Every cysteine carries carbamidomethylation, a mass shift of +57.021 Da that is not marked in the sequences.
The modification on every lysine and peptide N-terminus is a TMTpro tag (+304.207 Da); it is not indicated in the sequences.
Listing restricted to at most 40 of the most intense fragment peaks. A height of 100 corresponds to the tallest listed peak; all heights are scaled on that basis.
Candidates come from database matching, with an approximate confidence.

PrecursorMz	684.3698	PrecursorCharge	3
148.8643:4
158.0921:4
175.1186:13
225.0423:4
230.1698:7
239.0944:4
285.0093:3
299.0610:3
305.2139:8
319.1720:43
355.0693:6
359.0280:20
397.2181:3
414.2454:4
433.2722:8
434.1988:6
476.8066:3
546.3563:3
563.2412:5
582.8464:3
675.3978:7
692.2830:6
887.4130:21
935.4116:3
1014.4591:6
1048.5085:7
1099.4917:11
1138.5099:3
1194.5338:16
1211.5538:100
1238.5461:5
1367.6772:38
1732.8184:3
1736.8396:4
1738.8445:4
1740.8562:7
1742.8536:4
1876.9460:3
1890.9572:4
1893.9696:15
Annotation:
| m/z | ion |
|---|---|
| 158.0921 | y1-NH3 |
| 175.1186 | y1 |
| 305.2139 | tag ion |
| 397.2181 | y4-NH3 |
| 414.2454 | y4 |
| 476.8066 | b3^2+ |
| 582.8464 | b5^2+ |
| 887.4130 | y10 |
| 1099.4917 | y12 |
Match: SQKPDAGGCGAPAAR (very likely)
Formula: C73[13C]14H145N23[15N]4O27S
Precursor error: +0.0 ppm
Explained intensity: 17%
Bond coverage: 4 of 14
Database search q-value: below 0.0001
Protein: TBC1 domain family member 4 (Tbc1d4, Q8BYJ6)
Protein positions: 66-80
Protein's organism: Mus musculus
Residues whose order the peaks leave open: S1-K3, P4-D5, A6-A11, P12-A14

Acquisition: The sample analysed here came from Mus musculus. Experimental condition: material: chondrocytes; extract: total protein (unenriched); fraction: 05. Proteolysis was carried out with trypsin. Mass spectrometer: Orbitrap Fusion Lumos.